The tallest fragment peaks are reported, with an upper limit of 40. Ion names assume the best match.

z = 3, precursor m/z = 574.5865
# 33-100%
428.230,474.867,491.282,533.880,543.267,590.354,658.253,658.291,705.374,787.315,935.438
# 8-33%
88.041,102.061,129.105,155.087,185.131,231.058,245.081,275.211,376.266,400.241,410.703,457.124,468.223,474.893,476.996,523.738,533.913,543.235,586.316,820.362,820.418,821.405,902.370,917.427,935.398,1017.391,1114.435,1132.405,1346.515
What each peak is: imm. D = 88.041, y2 = 275.211, y7++ = 410.703, b4 = 428.230, y8++ = 468.223, y4 = 491.282, y9-H2O++ = 523.738, y5 = 590.354, b6 = 658.291, y6 = 705.374, b7 = 787.315, y7 = 820.418, b8 = 902.370, y8-H2O = 917.427, y8 = 935.438, b9 = 1017.391, b10 = 1132.405, b12 = 1346.515
Putative peptide: RAAEDDEDDDVDTKK (99%)
Modifications: none
Theoretical neutral mass: 1720.7388 Da
Share of listed intensity explained: 57%
Observed mass: 1720.738 Da
Order not shown by the fragments: R1-E4

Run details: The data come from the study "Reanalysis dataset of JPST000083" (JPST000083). The origin of the sample is Homo sapiens. Sample details: strain: 414C2 induced pluripotent stem cell line; material: cells. The peptides come from proteins digested with trypsin. Data were collected on TripleTOF 5600.